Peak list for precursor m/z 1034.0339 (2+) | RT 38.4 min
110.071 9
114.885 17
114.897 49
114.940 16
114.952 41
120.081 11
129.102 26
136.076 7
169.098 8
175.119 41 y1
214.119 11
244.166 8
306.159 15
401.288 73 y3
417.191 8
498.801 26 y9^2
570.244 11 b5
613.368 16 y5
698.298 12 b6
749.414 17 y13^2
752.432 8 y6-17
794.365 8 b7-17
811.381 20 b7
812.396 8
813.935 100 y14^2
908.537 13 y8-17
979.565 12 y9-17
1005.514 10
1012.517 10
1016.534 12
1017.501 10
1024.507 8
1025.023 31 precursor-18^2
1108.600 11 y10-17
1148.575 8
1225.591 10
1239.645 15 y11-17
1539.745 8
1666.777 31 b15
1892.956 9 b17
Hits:
- [Gln->pyro-Glu]-QLTDEQLMEAGVRPDLIR 90%
Calculated mass: 2066.0466 Da
Mass error: +3.2 ppm
Bonds covered: 8 of 17
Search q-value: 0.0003
From protein: O-acetylhomoserine/O-acetylserine sulfhydrylase (Amuc_0790, B2UQ89)
Location: 393-410
Neutral mass: 2066.053 Da

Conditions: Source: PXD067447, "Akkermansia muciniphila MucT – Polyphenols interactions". Sample: Akkermansia muciniphila ATCC BAA-835. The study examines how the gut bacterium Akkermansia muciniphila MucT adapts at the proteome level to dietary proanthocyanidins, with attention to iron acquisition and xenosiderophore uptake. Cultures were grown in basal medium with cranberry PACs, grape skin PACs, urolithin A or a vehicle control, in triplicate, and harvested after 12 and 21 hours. The proteins underwent trypsin digestion. Instrument = Orbitrap Exploris 480; fragmentation = HCD.